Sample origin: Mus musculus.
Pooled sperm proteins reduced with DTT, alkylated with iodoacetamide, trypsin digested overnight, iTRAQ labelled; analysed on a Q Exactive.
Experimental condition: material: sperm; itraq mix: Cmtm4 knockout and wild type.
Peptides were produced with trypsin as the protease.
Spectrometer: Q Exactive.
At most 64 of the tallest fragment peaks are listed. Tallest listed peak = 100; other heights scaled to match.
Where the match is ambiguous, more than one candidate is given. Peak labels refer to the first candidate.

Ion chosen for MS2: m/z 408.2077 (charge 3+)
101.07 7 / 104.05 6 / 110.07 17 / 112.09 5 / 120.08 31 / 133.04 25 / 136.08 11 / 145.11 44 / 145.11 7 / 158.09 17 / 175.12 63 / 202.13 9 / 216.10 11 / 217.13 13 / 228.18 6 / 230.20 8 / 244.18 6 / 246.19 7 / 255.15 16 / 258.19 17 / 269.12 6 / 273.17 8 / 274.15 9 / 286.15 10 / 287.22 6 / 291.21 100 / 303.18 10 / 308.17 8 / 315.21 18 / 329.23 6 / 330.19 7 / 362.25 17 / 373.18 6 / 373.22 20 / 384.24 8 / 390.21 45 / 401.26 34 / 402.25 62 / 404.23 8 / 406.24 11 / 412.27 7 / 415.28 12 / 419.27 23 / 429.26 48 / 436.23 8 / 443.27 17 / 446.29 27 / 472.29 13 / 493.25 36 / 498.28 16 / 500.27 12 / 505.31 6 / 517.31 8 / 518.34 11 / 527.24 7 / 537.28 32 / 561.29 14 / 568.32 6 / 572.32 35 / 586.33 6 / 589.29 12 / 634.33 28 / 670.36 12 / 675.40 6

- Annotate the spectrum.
  y1 +R = 175.12, y2 +Q = 303.18, y3 +S = 390.21, y4 +F = 537.28, y5 +P = 634.33, b1 +[iTRAQ4plex]-I = 258.19, b2 +G = 315.21, b3 +N = 429.26, b4 +C[Carbamidomethyl] = 589.29, y1-NH3 = 158.09, y2-NH3 = 286.15, y3-NH3 = 373.18, a1 = 230.20, a2 = 287.22, a3 = 401.26, a4 = 561.29, imm. Q = 101.07, imm. R-NH3 = 112.09, imm. F = 120.08, imm. C(cam) = 133.04, tag ion = 145.11

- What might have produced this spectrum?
  1) [iTRAQ4plex]-IGNC[Carbamidomethyl]PFSQR: high, 99%

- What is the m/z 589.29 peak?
  m/z 589.29 is identified as b4, representing the first 4 residues (IGNC), charge 1+.

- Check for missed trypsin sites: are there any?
  Zero missed sites.